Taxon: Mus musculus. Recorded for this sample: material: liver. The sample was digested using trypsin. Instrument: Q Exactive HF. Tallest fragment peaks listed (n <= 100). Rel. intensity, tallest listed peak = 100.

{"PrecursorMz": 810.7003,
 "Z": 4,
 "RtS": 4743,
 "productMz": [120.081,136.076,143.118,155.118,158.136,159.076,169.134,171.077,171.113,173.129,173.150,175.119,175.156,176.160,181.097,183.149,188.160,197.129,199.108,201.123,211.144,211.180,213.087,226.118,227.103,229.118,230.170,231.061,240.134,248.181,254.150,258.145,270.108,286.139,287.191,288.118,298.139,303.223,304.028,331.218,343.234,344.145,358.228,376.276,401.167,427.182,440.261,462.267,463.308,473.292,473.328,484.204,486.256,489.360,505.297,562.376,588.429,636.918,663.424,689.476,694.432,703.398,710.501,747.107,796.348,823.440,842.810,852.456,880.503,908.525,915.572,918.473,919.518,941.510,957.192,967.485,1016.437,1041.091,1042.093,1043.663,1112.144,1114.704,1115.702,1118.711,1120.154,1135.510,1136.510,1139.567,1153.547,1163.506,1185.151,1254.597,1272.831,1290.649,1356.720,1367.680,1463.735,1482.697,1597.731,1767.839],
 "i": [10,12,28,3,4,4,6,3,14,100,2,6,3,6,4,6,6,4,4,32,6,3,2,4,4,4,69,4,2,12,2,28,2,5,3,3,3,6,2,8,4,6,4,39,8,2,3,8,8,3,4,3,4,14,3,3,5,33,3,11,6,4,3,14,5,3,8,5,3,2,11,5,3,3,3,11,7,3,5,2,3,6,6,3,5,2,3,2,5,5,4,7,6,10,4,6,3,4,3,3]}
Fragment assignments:
mz,ion
376.276,y_1
489.360,y_2
588.429,y_3
689.476,y_4
915.572,y_6
1272.831,y_7
636.918,y_7^2+
694.432,y_8^2+
1120.154,y_15^2+
747.107,y_15^3+
842.810,y_18^3+
880.503,y_19^3+
957.192,y_21^3+
201.123,b_2
258.145,b_3
486.256,b_5
240.134,b_3-H2O
173.129,a_2
143.118,int(GI-CO)
159.076,int(TG)
171.113,int(GI)
183.149,int(PL-CO)
199.108,int(EP-CO)
211.144,int(PL)
227.103,int(EP)
229.118,int(ID)
231.061,int(DD)
270.108,int(TGE-H2O)
286.139,int(GID)
288.118,int(TGE)
344.145,int(IDD)
401.167,int(GIDD)
473.292,int(DK(tmt))
230.170,tag ion
Best match: TVGIDDLTGEPLIQREDDK(tmt)PETVIK(tmt) (high, 99%)
Elemental formula: C136[13C]8H241N33[15N]2O48
Calculated monoisotopic mass: 3238.7702 Da
Intensity explained: 62%
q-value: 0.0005
Protein's organism: Mus musculus
Order not shown by the fragments: T1-V2, T8-E10, P11-D17, P20-E21